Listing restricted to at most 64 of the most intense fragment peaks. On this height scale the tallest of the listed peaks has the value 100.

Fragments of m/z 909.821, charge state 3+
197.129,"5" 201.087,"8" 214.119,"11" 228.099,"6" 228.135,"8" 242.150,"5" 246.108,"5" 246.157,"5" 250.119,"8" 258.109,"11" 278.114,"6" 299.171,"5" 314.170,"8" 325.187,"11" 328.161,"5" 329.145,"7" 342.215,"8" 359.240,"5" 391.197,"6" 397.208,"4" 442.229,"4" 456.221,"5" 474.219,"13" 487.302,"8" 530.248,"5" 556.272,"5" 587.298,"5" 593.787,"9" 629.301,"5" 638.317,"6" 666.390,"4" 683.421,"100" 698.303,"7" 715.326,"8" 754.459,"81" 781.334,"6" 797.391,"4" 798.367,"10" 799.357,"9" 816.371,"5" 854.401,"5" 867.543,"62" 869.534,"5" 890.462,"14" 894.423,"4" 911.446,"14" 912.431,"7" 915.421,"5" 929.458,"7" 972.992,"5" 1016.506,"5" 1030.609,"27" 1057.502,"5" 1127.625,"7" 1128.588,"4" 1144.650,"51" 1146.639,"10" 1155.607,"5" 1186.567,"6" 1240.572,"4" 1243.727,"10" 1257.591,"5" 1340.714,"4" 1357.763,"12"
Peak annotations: 246.157 [y2+ +AR] | 359.240 [y3+ +I] | 487.302 [y4+ +Q] | 683.421 [y6+ +PV] | 342.215 [y6++] | 754.459 [y7+ +A] | 867.543 [y8+ +L] | 1030.609 [y9+ +Y] | 1144.650 [y10+ +N] | 1243.727 [y11+ +V] | 1357.763 [y12+ +N] | 314.170 [b3+ +LAE] | 530.248 [b5+ +TD] | 715.326 [b7+ +NA] | 816.371 [b8+ +T] | 929.458 [b9+ +I] | 1057.502 [b10+ +Q] | 1186.567 [b11+ +E] | 1257.591 [b12+ +A] | 666.390 [y6-NH3+] | 1127.625 [y10-NH3+] | 397.208 [b4-H2O+] | 698.303 [b7-NH3+] | 798.367 [b8-H2O+] | 799.357 [b8-NH3+] | 911.446 [b9-H2O+] | 912.431 [b9-NH3+] | 1240.572 [b12-NH3+] | 197.129 [int(PV)] | 201.087 [int(AE)] | 214.119 [int(NV)] | 228.135 [int(LN)] | 242.150 [int(IQ)] | 250.119 [int(NY-CO)] | 258.109 [int(QE)] | 278.114 [int(NY)] | 299.171 [int(ALN)] | 325.187 [int(PVQ)] | 328.161 [int(NVN)] | 329.145 [int(QEA)] | 391.197 [int(NYL)] | 442.229 [int(IQEA)]
Leading candidate: LAETDNATIQEALNVNYLAPVQIAR
Confidence: 0.99
Elemental formula: C119H195N33O40
Cleavages seen: 18 of 24
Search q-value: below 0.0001
Order not fixed by the main ion series: L1-E3, T4-D5, N6-A7, P20-V21, A24-R25

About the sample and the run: The sample was sourced from Streptomyces peucetius subsp. caesius. Peptides were produced with trypsin as the protease. Acquisition details: instrument Q Exactive HF, fragmentation HCD.